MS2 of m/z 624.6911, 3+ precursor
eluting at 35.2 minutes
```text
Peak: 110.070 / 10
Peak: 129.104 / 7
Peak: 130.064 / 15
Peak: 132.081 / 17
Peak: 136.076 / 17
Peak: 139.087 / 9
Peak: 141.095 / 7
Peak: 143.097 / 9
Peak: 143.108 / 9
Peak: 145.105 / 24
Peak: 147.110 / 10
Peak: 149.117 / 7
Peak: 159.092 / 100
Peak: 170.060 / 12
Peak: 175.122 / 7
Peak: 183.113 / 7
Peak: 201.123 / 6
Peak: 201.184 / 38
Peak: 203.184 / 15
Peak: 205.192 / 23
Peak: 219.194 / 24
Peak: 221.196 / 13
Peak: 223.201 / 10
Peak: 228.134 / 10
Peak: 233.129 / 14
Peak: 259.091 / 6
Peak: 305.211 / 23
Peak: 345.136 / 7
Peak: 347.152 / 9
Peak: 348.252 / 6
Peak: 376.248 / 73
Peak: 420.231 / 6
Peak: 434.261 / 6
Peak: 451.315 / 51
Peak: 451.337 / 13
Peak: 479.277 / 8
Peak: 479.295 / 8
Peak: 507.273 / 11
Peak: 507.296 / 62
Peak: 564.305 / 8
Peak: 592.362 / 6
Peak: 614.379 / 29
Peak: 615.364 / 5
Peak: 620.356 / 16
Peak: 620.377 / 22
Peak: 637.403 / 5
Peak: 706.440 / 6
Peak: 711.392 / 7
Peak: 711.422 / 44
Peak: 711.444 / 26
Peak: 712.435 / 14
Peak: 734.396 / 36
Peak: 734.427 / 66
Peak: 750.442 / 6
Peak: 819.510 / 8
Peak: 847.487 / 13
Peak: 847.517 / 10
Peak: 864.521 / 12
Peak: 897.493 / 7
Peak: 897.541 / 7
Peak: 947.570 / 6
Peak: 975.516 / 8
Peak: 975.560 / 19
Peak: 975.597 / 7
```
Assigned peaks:
| m/z | ion |
|---|---|
| 451.315 | y1 |
| 614.379 | y2 |
| 711.444 | y3 |
| 376.248 | b1 |
| 507.296 | b2 |
| 620.377 | b3 |
| 734.427 | b4 |
| 847.487 | b5 |
| 975.560 | b6 |
| 348.252 | a1 |
| 479.295 | a2 |
| 819.510 | a5 |
| 947.570 | a6 |
| 228.134 | internal LN |
| 136.076 | Y immonium |
| 159.092 | W immonium |
| 305.211 | cleaved tag |
First choice: [iTRAQ8plex]-AMLNLQWPYK[iTRAQ8plex]
How sure: almost certain
Formula: C74[13C]14H138N20[15N]2O20S | Calculated mass: 1871.0589 Da | Share of listed intensity explained: 49% | Bonds covered: 9 of 9 | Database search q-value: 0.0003 | Precursor neutral mass: 1871.051 Da | Residues the ladder does not order: none

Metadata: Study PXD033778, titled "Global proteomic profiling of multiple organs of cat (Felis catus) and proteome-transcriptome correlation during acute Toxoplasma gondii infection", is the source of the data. Source organism: Felis catus. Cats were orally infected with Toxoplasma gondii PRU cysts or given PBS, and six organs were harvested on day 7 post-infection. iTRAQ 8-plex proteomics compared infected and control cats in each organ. Sample details: time: 7 days post-infection. Proteins were proteolysed with trypsin. The instrument was TripleTOF 5600.